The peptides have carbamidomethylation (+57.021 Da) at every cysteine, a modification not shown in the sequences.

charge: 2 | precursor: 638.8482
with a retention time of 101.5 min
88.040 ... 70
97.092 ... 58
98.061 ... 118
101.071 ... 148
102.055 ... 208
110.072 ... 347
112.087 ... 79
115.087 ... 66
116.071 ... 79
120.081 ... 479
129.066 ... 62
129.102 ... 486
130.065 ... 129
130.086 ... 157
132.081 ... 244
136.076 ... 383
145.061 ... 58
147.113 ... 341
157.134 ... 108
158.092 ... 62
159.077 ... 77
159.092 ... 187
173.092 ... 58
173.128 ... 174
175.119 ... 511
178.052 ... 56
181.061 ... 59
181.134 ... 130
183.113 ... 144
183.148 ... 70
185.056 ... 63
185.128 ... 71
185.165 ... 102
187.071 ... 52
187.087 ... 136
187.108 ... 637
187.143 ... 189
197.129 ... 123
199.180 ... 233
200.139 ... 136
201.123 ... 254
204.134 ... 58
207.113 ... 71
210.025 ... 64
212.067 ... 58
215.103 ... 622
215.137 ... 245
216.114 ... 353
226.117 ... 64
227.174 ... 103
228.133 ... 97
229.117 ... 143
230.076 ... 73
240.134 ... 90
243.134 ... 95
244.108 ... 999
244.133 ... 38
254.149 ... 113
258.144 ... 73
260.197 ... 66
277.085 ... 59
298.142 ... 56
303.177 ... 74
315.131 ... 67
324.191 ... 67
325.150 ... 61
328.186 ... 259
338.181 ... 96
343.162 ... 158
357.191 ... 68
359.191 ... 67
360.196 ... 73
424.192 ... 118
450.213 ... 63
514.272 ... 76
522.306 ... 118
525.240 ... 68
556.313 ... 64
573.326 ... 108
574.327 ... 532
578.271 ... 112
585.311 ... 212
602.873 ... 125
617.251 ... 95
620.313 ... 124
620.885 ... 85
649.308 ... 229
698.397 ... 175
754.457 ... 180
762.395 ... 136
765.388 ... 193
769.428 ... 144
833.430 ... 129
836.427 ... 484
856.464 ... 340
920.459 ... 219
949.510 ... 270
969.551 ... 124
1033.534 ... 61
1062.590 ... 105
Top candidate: DVLLANEAIYR
Estimated confidence: 99%
Elemental formula: C57H93N15O18
Theoretical neutral mass: 1275.6823 Da
Mass error: -0.4 ppm
Intensity explained: 25%
Neutral mass: 1275.682 Da
What each peak is:
mz,ion
88.040,a1
102.055,E immonium
112.087,R-17 immonium
136.076,Y immonium
158.092,y1-17
175.119,y1
187.108,a2
215.103,b2
315.131,internal-ANE
328.186,b3
338.181,y2
522.306,y4
765.388,y6
836.427,y7
949.510,y8
1062.590,y9

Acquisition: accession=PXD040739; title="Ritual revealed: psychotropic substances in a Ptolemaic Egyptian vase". Conditions of this sample: material: archaeological vase residue (pulverized pottery); extract: SDS digest with trypsin (S-Trap). The digestion used trypsin. Acquired on Q Exactive Plus with HCD.